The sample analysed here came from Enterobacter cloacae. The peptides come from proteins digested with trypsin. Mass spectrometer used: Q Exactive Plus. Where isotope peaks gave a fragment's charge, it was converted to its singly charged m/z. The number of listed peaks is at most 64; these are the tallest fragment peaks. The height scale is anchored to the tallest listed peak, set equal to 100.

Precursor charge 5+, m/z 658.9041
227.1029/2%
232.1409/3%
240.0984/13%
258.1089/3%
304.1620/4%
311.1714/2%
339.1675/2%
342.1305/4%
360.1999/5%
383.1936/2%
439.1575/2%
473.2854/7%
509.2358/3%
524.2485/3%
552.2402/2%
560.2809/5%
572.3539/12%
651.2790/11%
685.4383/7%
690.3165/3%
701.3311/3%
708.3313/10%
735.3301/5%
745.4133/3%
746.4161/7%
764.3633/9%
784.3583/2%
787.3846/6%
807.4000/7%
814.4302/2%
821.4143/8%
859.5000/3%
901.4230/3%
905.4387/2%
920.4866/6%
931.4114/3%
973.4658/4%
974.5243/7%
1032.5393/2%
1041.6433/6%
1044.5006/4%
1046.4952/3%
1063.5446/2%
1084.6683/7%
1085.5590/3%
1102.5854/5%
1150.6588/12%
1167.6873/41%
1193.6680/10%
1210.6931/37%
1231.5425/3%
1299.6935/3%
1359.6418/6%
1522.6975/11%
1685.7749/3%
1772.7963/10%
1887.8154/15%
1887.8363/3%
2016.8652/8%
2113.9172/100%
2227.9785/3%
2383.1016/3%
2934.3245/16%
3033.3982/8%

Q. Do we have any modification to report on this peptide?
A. No, none.

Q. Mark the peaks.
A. 304.1620: y2 +ER | 651.2790: y5 +SME | 764.3633: y6 +L | 901.4230: y7 +H | 1231.5425: y10 +DQS | 1359.6418: y11 +K | 1522.6975: y12 +Y | 1685.7749: y13 +Y | 1772.7963: y14 +S | 1887.8154: y15 +D | 2016.8652: y16 +E | 2113.9172: y17 +P | 2383.1016: y20 +GVI | 2934.3245: y25 | 3033.3982: y26 +V | 258.1089: b2 +EQ | 240.0984: b2-H2O | 339.1675: b3-H2O | 1046.4952: b10-H2O | 227.1029: internal PE | 342.1305: internal PED | 439.1575: internal GDEH

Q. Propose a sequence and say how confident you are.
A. EQVGDEHIGVIPEDSYYKDQSHLSMEER 99%